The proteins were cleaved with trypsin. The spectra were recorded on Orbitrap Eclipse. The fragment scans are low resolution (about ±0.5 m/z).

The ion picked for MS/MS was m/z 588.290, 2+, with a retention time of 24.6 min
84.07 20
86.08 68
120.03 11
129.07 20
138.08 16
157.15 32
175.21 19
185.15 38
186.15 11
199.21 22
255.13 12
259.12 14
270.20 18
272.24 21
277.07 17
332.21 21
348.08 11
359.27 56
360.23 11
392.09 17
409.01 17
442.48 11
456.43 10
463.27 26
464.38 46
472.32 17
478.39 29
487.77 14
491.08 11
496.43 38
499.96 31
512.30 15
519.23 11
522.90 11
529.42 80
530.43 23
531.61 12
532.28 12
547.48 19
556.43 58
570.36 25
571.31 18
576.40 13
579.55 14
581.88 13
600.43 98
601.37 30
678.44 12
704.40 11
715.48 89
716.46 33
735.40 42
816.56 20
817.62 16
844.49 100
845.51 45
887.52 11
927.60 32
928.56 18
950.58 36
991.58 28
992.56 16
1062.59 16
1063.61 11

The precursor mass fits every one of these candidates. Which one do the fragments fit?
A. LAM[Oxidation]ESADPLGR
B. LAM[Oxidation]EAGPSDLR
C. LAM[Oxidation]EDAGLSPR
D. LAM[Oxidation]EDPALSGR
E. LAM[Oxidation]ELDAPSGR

LAM[Oxidation]EDAGLSPR, candidate C.

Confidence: 0.99
Fragment assignments: 157.15 a2, 175.21 y1, 185.15 b2, 272.24 y2, 332.21 b3, 359.27 y3, 360.23 y3 isotope, 472.32 y4, 496.43 y9^2+, 512.30 y5-NH3, 529.42 y5, 530.43 y5 isotope, 576.40 b5, 579.55 p-H2O^2+, 600.43 y6, 601.37 y6 isotope, 704.40 b7, 715.48 y7, 716.46 y7 isotope, 844.49 y8, 845.51 y8 isotope, 991.58 y9, 992.56 y9 isotope, 1062.59 y10, 1063.61 y10 isotope